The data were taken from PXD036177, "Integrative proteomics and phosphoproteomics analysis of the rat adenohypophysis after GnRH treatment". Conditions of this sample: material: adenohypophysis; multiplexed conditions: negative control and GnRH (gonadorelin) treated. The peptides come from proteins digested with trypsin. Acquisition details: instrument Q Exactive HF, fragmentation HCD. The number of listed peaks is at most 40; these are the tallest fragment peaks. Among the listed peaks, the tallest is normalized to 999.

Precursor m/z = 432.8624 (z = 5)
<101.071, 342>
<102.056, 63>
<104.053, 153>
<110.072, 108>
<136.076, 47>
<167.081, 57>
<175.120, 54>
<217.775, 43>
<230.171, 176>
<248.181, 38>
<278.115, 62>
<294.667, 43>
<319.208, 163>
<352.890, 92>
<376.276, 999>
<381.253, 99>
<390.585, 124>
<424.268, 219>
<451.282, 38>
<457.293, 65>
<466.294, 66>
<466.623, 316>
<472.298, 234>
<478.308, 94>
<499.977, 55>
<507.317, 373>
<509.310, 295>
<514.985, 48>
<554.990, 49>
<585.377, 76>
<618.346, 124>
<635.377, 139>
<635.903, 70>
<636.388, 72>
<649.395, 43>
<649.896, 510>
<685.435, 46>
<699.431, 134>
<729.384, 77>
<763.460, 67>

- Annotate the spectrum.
  y1 376.276 | y2 507.317 | y3 635.377 | b4 2+ 478.308 | b4 3+ 319.208 | b5 3+ 352.890 | b6 2+ 585.377 | b6 3+ 390.585 | b7 2+ 649.896 | b8 2+ 699.431 | b8 3+ 466.623 | b9 2+ 763.460 | b9 3+ 509.310 | y3-NH3 618.346 | Q immonium 101.071 | E immonium 102.056 | M immonium 104.053 | cleaved tag 230.171

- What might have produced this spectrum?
  [TMT6plex]-RK[TMT6plex]PDTIEVQQMK[TMT6plex]
Confidence in the match: 0.99

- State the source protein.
  Moesin (Msn, O35763), residues 295 to 306; it is shared, with other genes numbering 2.

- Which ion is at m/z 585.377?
  m/z 585.377 is identified as b6 2+, representing the first 6 residues (RKPDTI), charge 2+.